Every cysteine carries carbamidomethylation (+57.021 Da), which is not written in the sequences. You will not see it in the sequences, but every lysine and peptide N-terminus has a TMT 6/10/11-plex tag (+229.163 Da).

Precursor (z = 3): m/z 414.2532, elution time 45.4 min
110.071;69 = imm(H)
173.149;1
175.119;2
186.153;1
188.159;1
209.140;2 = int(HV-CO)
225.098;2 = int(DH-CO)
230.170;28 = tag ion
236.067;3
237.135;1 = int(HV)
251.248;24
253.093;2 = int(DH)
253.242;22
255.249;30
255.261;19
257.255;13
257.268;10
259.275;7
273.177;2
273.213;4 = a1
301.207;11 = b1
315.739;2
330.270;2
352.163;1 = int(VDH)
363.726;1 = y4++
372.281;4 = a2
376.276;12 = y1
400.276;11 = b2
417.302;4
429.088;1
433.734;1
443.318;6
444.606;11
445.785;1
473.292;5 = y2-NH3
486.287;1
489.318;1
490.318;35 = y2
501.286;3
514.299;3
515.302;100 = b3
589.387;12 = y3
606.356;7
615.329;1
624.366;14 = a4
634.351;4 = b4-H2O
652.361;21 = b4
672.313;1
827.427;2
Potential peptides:
  AVDHVNK - almost certain
Modifications: only the fixed ones; Chemical formula: C49[13C]8H95N13[15N]2O15; Calculated monoisotopic mass: 1239.7341 Da; Precursor mass error: +2.9 ppm; Matched intensity: 65%; Backbone bonds with an ion: 6 of 6; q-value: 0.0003; Protein's organism: Cyprinodon variegatus; Residues whose order the peaks leave open: none

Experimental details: The analysed material came from Cyprinodon variegatus. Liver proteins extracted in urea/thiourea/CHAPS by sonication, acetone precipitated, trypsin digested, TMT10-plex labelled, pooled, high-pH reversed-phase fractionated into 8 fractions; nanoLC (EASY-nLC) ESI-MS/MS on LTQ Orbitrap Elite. Conditions of this sample: run type: fraction series; material: liver; sex: male; TMT mix: 5 ethinyl estradiol 100 ng/L pools and 5 solvent control (DMSO) pools; time: 7 days exposure. Protein cleavage by trypsin. Spectra from LTQ Orbitrap Elite.